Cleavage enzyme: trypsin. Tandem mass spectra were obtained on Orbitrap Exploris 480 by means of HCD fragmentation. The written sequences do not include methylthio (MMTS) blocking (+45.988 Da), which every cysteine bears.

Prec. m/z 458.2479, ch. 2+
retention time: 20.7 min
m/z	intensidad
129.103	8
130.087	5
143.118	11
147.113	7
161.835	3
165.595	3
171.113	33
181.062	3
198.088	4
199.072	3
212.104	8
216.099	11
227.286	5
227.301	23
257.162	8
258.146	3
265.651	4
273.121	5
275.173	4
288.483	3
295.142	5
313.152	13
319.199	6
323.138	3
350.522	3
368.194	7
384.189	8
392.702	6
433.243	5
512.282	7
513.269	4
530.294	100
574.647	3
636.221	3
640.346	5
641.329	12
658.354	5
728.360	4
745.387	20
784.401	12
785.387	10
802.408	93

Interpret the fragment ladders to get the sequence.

Neutral mass 914.481 Da (precursor m/z 458.2479, 2+).

Beginning at water plus a proton (19.018), read the y ions from the C-terminus:
y1 147.113: +128.095 = K
y3 319.199: +172.086 = maybe A + T; order not shown
y4 433.243: +114.044 = N
y5 530.294: +97.051 = P
y6 658.354: +128.060 = Q
y7 745.387: +87.033 = S
y8 802.408: +57.021 = G
What is left from the last y ion to MH+: 113.08 = L/I

b ions: N-terminus first, starting mass one proton (1.007):
b2 171.113: +170.106 = maybe A + V, or G + L/I; order not shown
b3 258.146: +87.033 = S

Partial sequence: LGSQPN(172.086 Da)K. Mass does not tell L from I, so L stands for either.

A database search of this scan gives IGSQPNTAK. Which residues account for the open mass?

172.086: TA, 172.085 by calculation
The whole peptide comes to 914.482 Da, against 914.481 measured.

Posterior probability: 99%
Annotated peaks: 129.103: y1-H2O; 130.087: y1-NH3; 143.118: a2; 147.113: y1; 171.113: b2; 198.088: int SQ-H2O; 212.104: int PN; 216.099: int SQ; 258.146: b3; 265.651: y5 2+; 273.121: int GSQ; 295.142: int SQP-H2O; 313.152: int SQP; 319.199: y3; 368.194: b4-H2O; 384.189: int PNTA; 392.702: y8-H2O 2+; 433.243: y4; 512.282: y5-H2O; 513.269: y5-NH3; 530.294: y5; 640.346: y6-H2O; 641.329: y6-NH3; 658.354: y6; 728.360: y7-NH3; 745.387: y7; 784.401: y8-H2O; 785.387: y8-NH3; 802.408: y8